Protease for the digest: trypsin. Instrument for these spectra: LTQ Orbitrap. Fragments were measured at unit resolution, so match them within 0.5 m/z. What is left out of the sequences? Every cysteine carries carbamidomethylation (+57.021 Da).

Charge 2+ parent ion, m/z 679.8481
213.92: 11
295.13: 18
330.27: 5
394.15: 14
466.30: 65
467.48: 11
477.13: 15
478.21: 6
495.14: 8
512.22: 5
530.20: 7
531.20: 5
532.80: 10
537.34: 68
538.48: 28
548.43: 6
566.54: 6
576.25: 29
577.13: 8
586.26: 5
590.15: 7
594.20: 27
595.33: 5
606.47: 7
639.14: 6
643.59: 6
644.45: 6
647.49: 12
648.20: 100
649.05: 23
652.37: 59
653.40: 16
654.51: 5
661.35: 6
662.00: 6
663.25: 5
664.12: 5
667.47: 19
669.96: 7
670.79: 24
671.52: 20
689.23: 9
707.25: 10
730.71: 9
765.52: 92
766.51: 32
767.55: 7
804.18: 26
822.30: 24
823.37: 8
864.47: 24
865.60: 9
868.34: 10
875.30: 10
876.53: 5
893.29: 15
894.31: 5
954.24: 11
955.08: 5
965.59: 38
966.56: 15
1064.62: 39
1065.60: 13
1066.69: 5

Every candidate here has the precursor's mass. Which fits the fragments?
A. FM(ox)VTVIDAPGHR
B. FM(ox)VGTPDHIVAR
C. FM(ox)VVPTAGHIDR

A
Matches (b and y ions) = 16 for A, 8 for B and 7 for C.

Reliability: near certain, 99%
Assigned peaks:
466.30	y4+
537.34	y5+ +A
652.37	y6+ +D
765.52	y7+ +I
864.47	y8+ +V
965.59	y9+ +T
1064.62	y10+ +V
532.80	y10++
606.47	y11++ +M(ox)
295.13	b2+ +FM(ox)
394.15	b3+ +V
495.14	b4+ +T
594.20	b5+ +V
822.30	b7+ +ID
576.25	b5-H2O+
670.79	p-H2O++
467.48	y4+ iso1
538.48	y5+ iso1
577.13	b5-H2O+ iso1
595.33	b5+ iso1
653.40	y6+ iso1
766.51	y7+ iso1
823.37	b7+ iso1
865.60	y8+ iso1
966.56	y9+ iso1
1065.60	y10+ iso1